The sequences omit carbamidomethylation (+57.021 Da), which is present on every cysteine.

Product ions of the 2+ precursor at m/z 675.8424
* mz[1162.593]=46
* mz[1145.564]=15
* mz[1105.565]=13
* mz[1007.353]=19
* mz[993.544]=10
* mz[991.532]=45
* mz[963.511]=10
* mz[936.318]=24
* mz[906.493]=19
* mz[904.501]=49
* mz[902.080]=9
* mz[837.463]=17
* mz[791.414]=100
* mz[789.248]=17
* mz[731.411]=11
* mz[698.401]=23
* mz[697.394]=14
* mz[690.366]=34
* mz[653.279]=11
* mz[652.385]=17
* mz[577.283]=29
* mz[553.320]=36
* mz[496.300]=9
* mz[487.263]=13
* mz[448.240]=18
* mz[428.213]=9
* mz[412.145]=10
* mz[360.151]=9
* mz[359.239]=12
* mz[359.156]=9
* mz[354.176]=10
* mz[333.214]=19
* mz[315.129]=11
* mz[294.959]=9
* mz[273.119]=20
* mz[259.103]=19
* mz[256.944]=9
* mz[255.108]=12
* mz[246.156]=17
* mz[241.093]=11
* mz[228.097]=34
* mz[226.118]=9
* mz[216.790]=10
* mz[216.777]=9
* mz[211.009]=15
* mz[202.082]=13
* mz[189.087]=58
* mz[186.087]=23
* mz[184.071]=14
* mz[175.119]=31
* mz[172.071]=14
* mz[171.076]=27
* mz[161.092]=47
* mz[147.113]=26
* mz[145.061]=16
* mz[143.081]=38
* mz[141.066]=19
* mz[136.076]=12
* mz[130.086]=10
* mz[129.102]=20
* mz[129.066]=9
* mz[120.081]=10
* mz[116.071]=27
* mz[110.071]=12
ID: STGNSLTLEDSVK, firm
Precursor mass error: +2.1 ppm
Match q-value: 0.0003
Protein match: leucine--tRNA ligase (A0A0F7SJW3)
Residues: 753-765
Species: Phaffia rhodozyma
Residues whose order the peaks leave open: S1-T2, S11-V12
Peak labels: 129.102 y1-H2O, 130.086 y1-NH3, 147.113 y1, 161.092 a2, 171.076 b2-H2O, 172.071 internal GN, 184.071 internal NS-H2O, 189.087 b2, 202.082 internal NS, 228.097 b3-H2O, 241.093 internal GNS-H2O, 255.108 internal TGN-H2O, 259.103 internal GNS, 273.119 internal TGN, 333.214 y3, 360.151 b4, 448.240 y4, 487.263 y9-H2O++, 577.283 y5, 690.366 y6, 791.414 y7, 904.501 y8, 991.532 y9, 1105.565 y10, 1145.564 y11-NH3, 1162.593 y11

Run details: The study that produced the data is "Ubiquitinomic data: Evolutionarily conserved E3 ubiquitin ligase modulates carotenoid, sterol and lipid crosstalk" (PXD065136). The sample under study is from Phaffia rhodozyma. The sample: strain: CBS 6938; material: cells; time: 12 h culture; extract: K-ε-GG ubiquitin remnant peptide enrichment. enzyme=trypsin. Mass spectrometer Q Exactive HF-X, fragmentation HCD.